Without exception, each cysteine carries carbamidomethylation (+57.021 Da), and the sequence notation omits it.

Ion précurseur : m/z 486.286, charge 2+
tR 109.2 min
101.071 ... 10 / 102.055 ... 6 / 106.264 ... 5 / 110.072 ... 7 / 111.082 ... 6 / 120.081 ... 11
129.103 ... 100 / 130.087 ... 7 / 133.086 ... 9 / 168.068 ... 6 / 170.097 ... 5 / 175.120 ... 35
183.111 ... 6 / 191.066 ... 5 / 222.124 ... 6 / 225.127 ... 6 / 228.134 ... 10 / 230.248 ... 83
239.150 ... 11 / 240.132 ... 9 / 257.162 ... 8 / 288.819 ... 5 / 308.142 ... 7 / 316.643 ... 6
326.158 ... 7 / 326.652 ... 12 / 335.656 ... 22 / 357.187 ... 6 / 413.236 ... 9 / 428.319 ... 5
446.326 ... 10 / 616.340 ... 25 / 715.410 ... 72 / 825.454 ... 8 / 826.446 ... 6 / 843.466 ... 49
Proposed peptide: unassigned
Measured neutral mass: 970.557 Da

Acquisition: Material from Homo sapiens was analysed. Sample conditions: material: liver tissue; method: LC-MS/MS, Q Exactive HF. Fragmentation used: HCD.